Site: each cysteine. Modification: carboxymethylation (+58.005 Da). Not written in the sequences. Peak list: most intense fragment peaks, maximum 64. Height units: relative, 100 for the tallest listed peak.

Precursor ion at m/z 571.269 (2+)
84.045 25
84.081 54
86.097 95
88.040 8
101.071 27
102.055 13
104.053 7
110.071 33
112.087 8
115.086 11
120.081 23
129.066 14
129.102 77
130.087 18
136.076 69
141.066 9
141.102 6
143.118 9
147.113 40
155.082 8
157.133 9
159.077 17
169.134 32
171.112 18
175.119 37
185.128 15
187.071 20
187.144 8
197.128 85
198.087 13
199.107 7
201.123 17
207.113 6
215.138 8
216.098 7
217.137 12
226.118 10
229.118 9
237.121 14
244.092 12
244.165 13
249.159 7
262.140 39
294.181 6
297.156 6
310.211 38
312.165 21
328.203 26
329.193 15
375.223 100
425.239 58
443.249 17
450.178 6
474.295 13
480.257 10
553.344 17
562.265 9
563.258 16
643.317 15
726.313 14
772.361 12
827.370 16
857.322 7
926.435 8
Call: QSVTYLCNR - confident
Mods: only the fixed ones; Elemental formula: C47H76N14O17S; Calculated mass: 1140.5234 Da; Share of listed intensity explained: 25%; Bond coverage: 6 of 8; Organism: Callithrix jacchus; Measured neutral mass: 1140.523 Da
Ion assignments:
ion	m/z
Q-NH3 immonium	84.045
L/I immonium	86.097
a1	101.071
R-NH3 immonium	112.087
Y immonium	136.076
y1	175.119
b2-H2O	198.087
b2	216.098
b3-H2O	297.156
y3	450.178
parent-H2O++	562.265
y4	563.258
y5	726.313
y6	827.370
y7	926.435
Further peaks fit a co-eluting peptide: GADQEYSAFR (2+), giving b2 129.066, b3 244.092, y4 480.257, y5 643.317, y6 772.361

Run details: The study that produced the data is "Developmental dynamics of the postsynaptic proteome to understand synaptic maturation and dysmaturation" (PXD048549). Species in the dataset: Callithrix jacchus and Mus musculus. The sample: health: normal; time: adult; extract: postsynaptic density fraction. Proteins were subjected to digestion with trypsin. Instrument: Q Exactive HF-X, HCD.